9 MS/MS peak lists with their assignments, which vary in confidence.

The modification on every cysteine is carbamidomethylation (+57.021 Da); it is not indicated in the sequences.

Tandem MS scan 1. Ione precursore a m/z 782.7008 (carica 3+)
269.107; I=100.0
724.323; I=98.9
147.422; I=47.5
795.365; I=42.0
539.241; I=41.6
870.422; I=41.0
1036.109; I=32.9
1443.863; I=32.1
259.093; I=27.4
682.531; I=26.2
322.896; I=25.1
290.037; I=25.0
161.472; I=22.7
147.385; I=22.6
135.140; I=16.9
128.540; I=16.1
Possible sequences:
1. MHGAAAGQAPGGRPGNAGPTVEEVD, uncertain
What each peak is: 269.107 (b2 +MH) | 539.241 (b6) | 724.323 (b8 +GQ) | 795.365 (b9 +A) | 870.422 (b20-NH3++) | 259.093 (int. EE)

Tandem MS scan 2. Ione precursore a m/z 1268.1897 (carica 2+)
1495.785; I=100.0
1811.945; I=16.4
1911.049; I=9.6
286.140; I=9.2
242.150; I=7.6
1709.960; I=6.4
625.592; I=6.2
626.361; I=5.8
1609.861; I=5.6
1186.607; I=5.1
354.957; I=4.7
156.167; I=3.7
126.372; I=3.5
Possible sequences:
1. LQVGEVVTTIPTIGFNVEQVTYK, uncertain
What each peak is: 1495.785 (y13) | 242.150 (b2 +LQ) | 626.361 (b6) | 286.140 (int. VGE)

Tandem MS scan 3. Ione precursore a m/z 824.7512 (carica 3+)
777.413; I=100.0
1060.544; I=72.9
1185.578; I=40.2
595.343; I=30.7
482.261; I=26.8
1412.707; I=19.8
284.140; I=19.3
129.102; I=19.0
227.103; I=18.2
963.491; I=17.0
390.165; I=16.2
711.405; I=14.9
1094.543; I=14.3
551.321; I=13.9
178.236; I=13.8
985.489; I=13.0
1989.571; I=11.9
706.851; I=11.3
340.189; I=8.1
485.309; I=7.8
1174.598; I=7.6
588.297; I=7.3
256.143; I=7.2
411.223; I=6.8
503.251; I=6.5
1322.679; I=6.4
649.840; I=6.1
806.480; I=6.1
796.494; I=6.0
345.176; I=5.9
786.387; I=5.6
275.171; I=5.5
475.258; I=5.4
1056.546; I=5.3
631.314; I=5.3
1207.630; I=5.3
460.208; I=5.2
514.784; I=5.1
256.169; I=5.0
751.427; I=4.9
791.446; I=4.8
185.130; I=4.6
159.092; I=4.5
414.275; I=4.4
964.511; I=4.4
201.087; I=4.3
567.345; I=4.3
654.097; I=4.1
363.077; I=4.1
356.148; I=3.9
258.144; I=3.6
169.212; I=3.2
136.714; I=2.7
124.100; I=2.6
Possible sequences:
1. KTDDKPSGGVAELNPWPEYIQK, secure
Modifications: none | Molecular formula: C111H170N28O36
What each peak is: 275.171 (y2 +QK) | 551.321 (y4 +YI) | 777.413 (y6 +PE) | 963.491 (y7 +W) | 1060.544 (y8 +P) | 1174.598 (y9 +N) | 345.176 (b3 +KTD) | 460.208 (b4 +D) | 588.297 (b5 +K) | 985.489 (b10) | 1056.546 (b11 +A) | 1185.578 (b12 +E) | 649.840 (b13++ +L) | 1412.707 (b14 +N) | 706.851 (b14++) | 129.102 (y1-H2O) | 258.144 (y2-NH3) | 201.087 (int. AE) | 227.103 (int. PE) | 256.143 (int. PW-CO) | 284.140 (int. PW) | 390.165 (int. PEY) | 503.251 (int. PEYI) | 786.387 (int. PWPEYI) | 159.092 (Imm-W)

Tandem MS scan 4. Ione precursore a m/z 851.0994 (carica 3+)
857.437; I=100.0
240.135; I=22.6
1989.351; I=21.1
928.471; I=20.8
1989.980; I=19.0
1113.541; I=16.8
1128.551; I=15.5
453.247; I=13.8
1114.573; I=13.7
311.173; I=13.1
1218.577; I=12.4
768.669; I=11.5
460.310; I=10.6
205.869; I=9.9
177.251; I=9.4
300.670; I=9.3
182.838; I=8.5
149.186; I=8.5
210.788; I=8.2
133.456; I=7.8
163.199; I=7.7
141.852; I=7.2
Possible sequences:
1. EKLSSMPVGGAAPAAAGGAAPAAAAAEEK, uncertain
What each peak is: 857.437 (y9) | 928.471 (y10 +A) | 1113.541 (y13 +GGA) | 1128.551 (b12) | 1989.980 (y24-NH3) | 240.135 (b2-H2O) | 311.173 (int. PVGG) | 453.247 (int. PVGGAA)

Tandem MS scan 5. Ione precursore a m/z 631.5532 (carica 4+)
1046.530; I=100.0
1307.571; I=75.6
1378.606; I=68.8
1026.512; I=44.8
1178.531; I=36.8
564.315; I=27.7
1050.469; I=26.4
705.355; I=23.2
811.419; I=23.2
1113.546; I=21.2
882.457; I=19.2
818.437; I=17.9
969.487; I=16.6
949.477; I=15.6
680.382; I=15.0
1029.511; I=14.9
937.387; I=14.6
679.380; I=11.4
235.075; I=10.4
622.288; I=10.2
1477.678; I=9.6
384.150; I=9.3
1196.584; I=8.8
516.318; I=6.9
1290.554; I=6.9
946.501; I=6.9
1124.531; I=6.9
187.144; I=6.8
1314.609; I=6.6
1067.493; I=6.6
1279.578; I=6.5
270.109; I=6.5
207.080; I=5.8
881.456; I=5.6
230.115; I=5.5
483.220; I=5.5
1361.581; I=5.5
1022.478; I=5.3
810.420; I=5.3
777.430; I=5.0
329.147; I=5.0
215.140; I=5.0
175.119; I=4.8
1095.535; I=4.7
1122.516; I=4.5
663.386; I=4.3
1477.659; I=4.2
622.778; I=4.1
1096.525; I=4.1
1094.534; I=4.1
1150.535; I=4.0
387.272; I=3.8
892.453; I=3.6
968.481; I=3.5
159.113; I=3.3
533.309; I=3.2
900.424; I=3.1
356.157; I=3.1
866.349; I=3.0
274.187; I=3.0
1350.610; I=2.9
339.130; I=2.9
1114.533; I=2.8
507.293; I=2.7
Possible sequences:
1. SVEM[+15.9949]HHEALQEAVPGDNVGFNVK, secure
Modifications: oxidation on M4 | Molecular formula: C108H167N31O37S
What each peak is: 507.293 (y4) | 564.315 (y5 +G) | 663.386 (y6 +V) | 777.430 (y7 +N) | 892.453 (y8 +D) | 949.477 (y9 +G) | 1046.530 (y10 +P) | 866.349 (b7) | 937.387 (b8 +A) | 1050.469 (b9 +L) | 1178.531 (b10 +Q) | 1307.571 (b11 +E) | 1378.606 (b12 +A) | 1477.678 (b13 +V) | 1029.511 (y10-NH3) | 1095.535 (y20-H2O++) | 1114.533 (b10-CH4SO) | 1290.554 (b11-NH3) | 1314.609 (b12-CH4SO) | 1361.581 (b12-NH3) | 159.113 (a2) | 1022.478 (a9) | 1150.535 (a10) | 1279.578 (a11) | 1350.610 (a12) | 270.109 (int. PGD) | 329.147 (int. QEA) | 384.150 (int. PGDN) | 483.220 (int. PGDNV)

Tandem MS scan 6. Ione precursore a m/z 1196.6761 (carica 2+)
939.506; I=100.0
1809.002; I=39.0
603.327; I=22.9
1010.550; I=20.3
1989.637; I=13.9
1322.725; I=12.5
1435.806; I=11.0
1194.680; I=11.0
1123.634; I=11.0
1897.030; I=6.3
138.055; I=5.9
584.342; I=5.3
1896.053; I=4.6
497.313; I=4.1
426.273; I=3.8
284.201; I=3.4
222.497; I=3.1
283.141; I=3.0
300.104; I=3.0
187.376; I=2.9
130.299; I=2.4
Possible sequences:
1. AVLAAASPYLLQALAPPAAPPAYR, probable
Modifications: none | Molecular formula: C113H178N28O29
What each peak is: 603.327 (y5) | 939.506 (y9) | 1010.550 (y10 +A) | 1123.634 (y11 +L) | 1194.680 (y12 +A) | 1322.725 (y13 +Q) | 1435.806 (y14 +L) | 1809.002 (y17 +PYL) | 1896.053 (y18 +S) | 284.201 (b3 +AVL) | 426.273 (b5 +AA) | 497.313 (b6 +A) | 584.342 (b7 +S)

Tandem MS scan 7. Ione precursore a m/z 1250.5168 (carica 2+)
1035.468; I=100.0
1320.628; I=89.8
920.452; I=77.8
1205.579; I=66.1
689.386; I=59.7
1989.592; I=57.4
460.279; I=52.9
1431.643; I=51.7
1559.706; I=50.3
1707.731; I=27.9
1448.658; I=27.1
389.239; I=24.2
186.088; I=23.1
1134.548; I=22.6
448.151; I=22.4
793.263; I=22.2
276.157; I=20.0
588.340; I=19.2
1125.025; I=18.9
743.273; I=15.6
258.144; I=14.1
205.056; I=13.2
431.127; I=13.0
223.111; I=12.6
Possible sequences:
1. NADM[+15.9949]SEEMQQDAVDCATQALEK, secure
Modifications: oxidation on M4 | Molecular formula: C97H158N28O43S3
What each peak is: 276.157 (y2 +EK) | 389.239 (y3 +L) | 460.279 (y4 +A) | 588.340 (y5 +Q) | 689.386 (y6 +T) | 920.452 (y8 +CA) | 1035.468 (y9 +D) | 1134.548 (y10 +V) | 1205.579 (y11 +A) | 1320.628 (y12 +D) | 1448.658 (y13 +Q) | 186.088 (b2 +NA) | 448.151 (b4 +DM[+15.9949]) | 793.263 (b7 +SEE) | 258.144 (y2-H2O) | 1431.643 (y13-NH3) | 1559.706 (y14-NH3) | 431.127 (b4-NH3)

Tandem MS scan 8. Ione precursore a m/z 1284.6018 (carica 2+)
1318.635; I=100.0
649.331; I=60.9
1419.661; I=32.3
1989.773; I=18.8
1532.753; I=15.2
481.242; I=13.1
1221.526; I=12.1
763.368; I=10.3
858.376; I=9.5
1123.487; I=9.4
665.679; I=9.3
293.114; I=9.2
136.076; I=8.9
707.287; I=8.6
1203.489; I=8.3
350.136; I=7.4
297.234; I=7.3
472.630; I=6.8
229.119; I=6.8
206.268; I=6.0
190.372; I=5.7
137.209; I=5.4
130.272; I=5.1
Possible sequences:
1. EVYEGEVTELTPVETENPAGGYGK, probable
Modifications: none | Molecular formula: C112H170N26O43
What each peak is: 481.242 (y5) | 649.331 (y7 +PA) | 763.368 (y8 +N) | 1318.635 (y13) | 1419.661 (y14 +T) | 1532.753 (y15 +L) | 229.119 (b2 +EV) | 707.287 (b6) | 293.114 (int. YE) | 350.136 (int. YEG) | 136.076 (Imm-Y)

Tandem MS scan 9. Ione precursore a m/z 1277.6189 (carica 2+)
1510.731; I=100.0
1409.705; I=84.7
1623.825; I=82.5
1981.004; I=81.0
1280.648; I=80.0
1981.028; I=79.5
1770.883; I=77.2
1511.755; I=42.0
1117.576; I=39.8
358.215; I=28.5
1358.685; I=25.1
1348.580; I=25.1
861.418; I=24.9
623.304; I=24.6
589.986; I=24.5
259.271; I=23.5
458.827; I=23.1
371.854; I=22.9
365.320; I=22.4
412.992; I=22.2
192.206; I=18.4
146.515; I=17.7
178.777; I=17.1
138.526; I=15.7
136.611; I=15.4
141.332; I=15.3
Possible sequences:
1. DGGDAGTPLFLTEYIESGKIEEGR, probable
Modifications: none | Molecular formula: C111H172N28O41
What each peak is: 1117.576 (y10) | 1280.648 (y11 +Y) | 1409.705 (y12 +E) | 1510.731 (y13 +T) | 1623.825 (y14 +L) | 1770.883 (y15 +F) | 1981.028 (y17 +PL) | 358.215 (int. PLF)

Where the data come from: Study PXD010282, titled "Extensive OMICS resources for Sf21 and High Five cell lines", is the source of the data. Species in the dataset: Spodoptera frugiperda and Trichoplusia ni. Digestion protease: trypsin. Fragment m/z values are singly charged equivalents where a charge could be assigned, and as recorded otherwise.